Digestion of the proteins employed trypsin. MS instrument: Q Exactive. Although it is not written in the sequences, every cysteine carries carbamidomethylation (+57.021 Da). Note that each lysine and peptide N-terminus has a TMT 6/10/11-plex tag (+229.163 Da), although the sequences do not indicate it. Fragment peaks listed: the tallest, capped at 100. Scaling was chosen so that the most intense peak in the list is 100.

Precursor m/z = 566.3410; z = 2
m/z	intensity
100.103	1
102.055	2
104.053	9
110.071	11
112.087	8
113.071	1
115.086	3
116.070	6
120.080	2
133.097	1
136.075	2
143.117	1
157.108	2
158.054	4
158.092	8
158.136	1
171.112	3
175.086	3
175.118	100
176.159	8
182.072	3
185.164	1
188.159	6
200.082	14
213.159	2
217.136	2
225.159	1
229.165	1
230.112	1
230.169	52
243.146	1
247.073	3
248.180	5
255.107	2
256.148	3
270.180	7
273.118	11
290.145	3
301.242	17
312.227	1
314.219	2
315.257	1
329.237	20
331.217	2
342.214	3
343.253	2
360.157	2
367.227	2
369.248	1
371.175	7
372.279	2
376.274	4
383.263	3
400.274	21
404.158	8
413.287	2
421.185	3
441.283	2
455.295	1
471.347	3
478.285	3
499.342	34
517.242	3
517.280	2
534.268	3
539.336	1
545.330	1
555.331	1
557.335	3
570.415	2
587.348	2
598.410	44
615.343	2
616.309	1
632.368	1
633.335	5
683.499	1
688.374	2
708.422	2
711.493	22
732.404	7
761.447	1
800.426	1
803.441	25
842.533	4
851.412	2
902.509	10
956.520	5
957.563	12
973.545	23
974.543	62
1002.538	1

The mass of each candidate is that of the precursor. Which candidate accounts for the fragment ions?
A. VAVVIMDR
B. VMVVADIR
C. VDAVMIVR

A.

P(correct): 99%
Matched peaks:
  104.053 imm(M)
  112.087 imm(R-NH3)
  143.117 AV-CO internal
  157.108 y1-H2O
  158.092 y1-NH3
  171.112 AV internal
  175.118 y1
  185.164 VI-CO internal
  213.159 VI internal
  230.169 tag ion
  247.073 MD internal
  270.180 AVV internal
  273.118 y2-NH3
  290.145 y2
  301.242 a1
  312.227 VVI internal
  329.237 b1
  360.157 IMD internal
  372.279 a2
  383.263 AVVI internal
  400.274 b2
  404.158 y3-NH3
  421.185 y3
  471.347 a3
  499.342 b3
  517.242 y4-NH3
  534.268 y4
  557.335 parent-H2O++
  570.415 a4
  598.410 b4
  616.309 y5-NH3
  633.335 y5
  683.499 a5
  711.493 b5
  732.404 y6
  803.441 y7
  842.533 b6
  957.563 b7